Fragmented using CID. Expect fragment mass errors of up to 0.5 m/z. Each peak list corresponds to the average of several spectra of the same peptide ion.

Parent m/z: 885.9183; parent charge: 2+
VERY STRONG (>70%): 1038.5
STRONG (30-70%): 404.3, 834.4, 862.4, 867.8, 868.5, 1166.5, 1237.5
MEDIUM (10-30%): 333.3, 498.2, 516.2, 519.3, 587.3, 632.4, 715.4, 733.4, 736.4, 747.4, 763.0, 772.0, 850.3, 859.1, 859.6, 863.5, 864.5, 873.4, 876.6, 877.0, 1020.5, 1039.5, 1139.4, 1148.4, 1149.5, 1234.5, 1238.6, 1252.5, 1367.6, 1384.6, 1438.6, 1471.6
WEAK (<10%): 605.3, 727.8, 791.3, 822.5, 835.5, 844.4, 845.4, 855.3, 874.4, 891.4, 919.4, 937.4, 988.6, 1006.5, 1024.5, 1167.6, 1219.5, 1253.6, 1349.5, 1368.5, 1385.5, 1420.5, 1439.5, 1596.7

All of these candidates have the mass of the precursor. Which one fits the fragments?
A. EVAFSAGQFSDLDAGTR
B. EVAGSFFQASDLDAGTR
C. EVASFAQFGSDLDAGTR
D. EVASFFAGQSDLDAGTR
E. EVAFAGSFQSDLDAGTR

EVASFAQFGSDLDAGTR, labeled C.

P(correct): 0.99
Annotated peaks:
| m/z | ion |
|---|---|
| 333.3 | y3 |
| 404.3 | y4 |
| 519.3 | y5 |
| 632.4 | y6 |
| 747.4 | y7 |
| 834.4 | y8 |
| 891.4 | y9 |
| 1038.5 | y10 |
| 1166.5 | y11 |
| 1237.5 | y12 |
| 1384.6 | y13 |
| 1471.6 | y14 |
| 736.4 | y14 2+ |
| 772.0 | y15 2+ |
| 605.3 | b6 |
| 733.4 | b7 |
| 937.4 | b9 |
| 1024.5 | b10 |
| 1139.4 | b11 |
| 1252.5 | b12 |
| 1367.6 | b13 |
| 1438.6 | b14 |
| 1596.7 | b16 |
| 873.4 | y9-H2O |
| 1020.5 | y10-H2O |
| 1149.5 | y11-NH3 |
| 1219.5 | y12-H2O |
| 763.0 | y15-H2O 2+ |
| 516.2 | b5-H2O |
| 587.3 | b6-H2O |
| 715.4 | b7-H2O |
| 862.4 | b8-H2O |
| 919.4 | b9-H2O |
| 1006.5 | b10-H2O |
| 1234.5 | b12-H2O |
| 1349.5 | b13-H2O |
| 877.0 | precursor-H2O 2+ |
| 835.5 | y8 13C |
| 863.5 | b8-H2O 13C |
| 1039.5 | y10 13C |
| 1167.6 | y11 13C |
| 1238.6 | y12 13C |
| 1253.6 | b12 13C |
| 1368.5 | b13 13C |
| 1385.5 | y13 13C |
| 1439.5 | b14 13C |